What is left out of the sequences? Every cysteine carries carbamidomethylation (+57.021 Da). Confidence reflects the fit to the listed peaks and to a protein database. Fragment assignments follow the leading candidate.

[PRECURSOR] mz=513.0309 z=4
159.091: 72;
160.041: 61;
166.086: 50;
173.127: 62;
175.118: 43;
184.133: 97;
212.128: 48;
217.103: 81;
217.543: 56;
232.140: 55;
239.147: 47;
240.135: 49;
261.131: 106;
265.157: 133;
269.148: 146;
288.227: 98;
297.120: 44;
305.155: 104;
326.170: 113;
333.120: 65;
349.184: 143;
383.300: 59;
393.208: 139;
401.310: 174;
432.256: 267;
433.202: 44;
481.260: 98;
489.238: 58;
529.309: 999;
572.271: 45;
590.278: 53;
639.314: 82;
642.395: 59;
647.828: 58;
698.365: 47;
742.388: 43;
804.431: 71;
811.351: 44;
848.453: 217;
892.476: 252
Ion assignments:
ion	m/z
y5	529.309
y4	432.256
y16^2+	848.453
y5^2+	265.157
b12-17^2+	639.314
Imm-W	159.091
y6	642.395
b12^2+	647.828
y2	232.140
b2-17	240.135
b2-18	239.147
y1	175.118
Candidates: {"QKPGHGFEWIGGILPSIGR": "90%"}
Modifications: none | Precursor mass error: -0.5 ppm | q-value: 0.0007 | Observed mass: 2048.094 Da | Residues whose order the peaks leave open: Q1-P3, G4-G12, S16-I17

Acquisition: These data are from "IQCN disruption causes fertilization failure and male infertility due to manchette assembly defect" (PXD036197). organism=Mus musculus. Experimental condition: strain: C57BL/6J; material: testis; time: 8 weeks of age; extract: calmodulin immunoprecipitation eluate. Cleaved with trypsin. Instrument for these spectra: Q Exactive HF. Fragment peaks have been charge-reduced to 1+ wherever their charge could be determined.